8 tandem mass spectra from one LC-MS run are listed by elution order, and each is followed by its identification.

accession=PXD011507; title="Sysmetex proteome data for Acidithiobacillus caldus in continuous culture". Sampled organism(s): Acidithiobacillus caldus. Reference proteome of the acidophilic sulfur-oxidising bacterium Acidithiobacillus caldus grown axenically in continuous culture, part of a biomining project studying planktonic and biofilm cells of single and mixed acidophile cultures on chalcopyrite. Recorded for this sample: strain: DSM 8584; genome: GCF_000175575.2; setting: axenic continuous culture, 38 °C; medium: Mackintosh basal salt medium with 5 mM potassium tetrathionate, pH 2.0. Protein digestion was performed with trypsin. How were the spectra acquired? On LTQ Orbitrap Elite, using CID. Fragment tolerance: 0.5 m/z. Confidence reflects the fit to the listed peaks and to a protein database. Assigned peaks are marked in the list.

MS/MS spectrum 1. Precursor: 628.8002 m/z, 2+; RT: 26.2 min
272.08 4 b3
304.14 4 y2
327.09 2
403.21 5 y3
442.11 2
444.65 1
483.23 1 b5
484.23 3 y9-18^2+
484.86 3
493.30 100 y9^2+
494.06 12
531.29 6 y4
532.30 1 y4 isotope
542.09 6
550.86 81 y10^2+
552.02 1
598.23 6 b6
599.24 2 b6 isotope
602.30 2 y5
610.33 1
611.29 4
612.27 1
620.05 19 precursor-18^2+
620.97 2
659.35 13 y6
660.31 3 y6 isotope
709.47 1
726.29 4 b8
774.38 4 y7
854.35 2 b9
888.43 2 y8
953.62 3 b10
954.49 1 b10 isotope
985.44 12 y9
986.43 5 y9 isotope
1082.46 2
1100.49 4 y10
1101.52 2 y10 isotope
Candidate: GVDPNDGAQVER [high]
Molecular formula: C50H81N17O21
Precursor mass error: +5.2 ppm
Intensity explained: 88%
Order taken from the database: G1-V2, E11-R12

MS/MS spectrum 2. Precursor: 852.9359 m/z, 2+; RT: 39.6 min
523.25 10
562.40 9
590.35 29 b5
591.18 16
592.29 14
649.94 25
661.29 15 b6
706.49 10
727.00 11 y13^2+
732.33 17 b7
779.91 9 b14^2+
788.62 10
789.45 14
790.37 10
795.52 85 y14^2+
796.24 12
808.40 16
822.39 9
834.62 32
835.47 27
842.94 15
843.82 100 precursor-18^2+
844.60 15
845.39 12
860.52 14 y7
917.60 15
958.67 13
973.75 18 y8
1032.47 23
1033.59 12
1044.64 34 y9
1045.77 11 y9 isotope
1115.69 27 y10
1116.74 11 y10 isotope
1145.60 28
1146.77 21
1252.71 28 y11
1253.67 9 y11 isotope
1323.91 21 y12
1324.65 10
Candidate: DHEAHAAILQETIEK [high]
Molecular formula: C73H117N21O26
Precursor mass error: +5.5 ppm
Intensity explained: 54%
Order taken from the database: L9-E14

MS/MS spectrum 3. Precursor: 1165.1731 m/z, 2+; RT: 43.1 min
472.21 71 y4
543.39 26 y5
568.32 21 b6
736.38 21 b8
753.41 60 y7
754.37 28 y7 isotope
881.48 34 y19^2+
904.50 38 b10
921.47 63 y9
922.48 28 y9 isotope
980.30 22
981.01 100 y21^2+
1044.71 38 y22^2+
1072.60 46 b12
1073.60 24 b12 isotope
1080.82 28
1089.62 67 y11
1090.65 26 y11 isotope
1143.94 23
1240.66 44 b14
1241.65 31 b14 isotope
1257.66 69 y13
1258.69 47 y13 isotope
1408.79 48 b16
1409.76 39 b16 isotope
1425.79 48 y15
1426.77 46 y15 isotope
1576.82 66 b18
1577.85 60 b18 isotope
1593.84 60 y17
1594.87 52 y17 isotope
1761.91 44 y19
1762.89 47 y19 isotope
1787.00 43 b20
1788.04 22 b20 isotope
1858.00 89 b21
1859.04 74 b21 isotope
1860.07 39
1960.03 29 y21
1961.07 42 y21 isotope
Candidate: VAAKPTPAPAPAPAPAPAPIAPVEK [fairly high]
Molecular formula: C109H177N27O29
Precursor mass error: +4.8 ppm
Intensity explained: 94%
Order taken from the database: V1-A3, P5-T6, P7-A8, P9-A10, P11-A12, P13-A14, P15-A16, P17-A18, P19-I20, P22-K25

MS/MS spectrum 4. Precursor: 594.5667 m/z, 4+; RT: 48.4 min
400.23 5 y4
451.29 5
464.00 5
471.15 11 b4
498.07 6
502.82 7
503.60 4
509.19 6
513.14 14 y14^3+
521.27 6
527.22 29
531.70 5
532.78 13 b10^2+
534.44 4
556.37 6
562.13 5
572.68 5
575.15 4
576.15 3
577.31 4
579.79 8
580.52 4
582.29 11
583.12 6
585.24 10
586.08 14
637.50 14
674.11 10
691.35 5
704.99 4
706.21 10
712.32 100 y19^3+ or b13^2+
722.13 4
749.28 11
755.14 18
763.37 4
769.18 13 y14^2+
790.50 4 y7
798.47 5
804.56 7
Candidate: LQDNVRIPGAETQYFDKVPGK [fairly high]
Molecular formula: C106H167N29O33
Precursor mass error: +4.0 ppm
Intensity explained: 39%
Order taken from the database: L1-N4, V5-I7, P8-A10, E11-Y14, F15-K17, V18-K21

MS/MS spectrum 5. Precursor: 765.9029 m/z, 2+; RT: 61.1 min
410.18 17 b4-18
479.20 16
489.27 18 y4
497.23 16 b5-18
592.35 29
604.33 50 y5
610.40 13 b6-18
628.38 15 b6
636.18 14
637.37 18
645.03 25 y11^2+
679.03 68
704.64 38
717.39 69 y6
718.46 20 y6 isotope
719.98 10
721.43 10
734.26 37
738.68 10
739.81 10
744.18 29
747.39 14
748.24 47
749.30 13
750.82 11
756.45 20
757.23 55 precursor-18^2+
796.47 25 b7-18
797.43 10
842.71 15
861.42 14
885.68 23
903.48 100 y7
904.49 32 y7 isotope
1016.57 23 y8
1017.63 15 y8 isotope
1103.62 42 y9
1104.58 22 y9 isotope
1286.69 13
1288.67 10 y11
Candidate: ELGQSLWLDNLSR [high]
Molecular formula: C67H107N19O22
Precursor mass error: +4.9 ppm
Intensity explained: 55%
Order taken from the database: E1-L2, G3-Q4, N10-R13

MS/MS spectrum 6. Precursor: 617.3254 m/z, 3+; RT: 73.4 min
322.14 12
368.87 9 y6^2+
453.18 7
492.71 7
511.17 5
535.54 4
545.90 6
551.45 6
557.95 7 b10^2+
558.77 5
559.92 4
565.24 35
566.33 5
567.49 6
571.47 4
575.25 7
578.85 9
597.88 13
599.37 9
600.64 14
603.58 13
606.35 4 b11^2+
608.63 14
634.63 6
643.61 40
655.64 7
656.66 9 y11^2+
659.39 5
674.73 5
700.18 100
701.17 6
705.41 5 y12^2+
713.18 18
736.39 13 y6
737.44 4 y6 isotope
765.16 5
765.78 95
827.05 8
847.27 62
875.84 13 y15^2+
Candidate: VVELPFNALMPEAYTR [fairly high]
Molecular formula: C85H132N20O24S
Precursor mass error: +5.4 ppm
Intensity explained: 11%
Order taken from the database: V2-L4, F6-M10, E12-R16

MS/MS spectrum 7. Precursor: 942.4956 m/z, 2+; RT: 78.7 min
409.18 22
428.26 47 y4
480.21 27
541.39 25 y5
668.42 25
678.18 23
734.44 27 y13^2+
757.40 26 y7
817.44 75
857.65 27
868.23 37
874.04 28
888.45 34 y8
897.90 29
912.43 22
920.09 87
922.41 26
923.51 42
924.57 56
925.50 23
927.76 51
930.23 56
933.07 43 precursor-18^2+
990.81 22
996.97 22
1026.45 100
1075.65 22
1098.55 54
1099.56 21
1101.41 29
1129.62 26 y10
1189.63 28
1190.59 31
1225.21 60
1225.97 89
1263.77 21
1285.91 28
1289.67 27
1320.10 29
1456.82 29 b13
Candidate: MVADPLQQLMSELPGVR [fairly high]
Molecular formula: C81H138N22O25S2
Precursor mass error: +6.4 ppm
Intensity explained: 17%
Order taken from the database: M1-D4, P5-Q7, Q8-L9, S11-E12, P14-R17

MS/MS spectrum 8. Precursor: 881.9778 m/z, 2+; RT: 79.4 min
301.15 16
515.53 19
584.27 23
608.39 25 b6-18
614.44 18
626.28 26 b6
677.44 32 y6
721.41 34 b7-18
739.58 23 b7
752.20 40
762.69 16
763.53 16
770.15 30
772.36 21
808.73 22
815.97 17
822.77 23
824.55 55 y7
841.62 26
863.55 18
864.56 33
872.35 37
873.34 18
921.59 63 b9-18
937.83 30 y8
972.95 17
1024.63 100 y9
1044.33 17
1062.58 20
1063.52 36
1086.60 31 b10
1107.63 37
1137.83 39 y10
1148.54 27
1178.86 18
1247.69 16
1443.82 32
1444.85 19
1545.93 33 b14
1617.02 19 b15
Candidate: [-17.0265]-QGLENTLSLFFQALAK [fairly high]
Molecular formula: C82H127N19O24
Precursor mass error: +6.2 ppm
Intensity explained: 45%
Order taken from the database: Q1-T6, F11-L14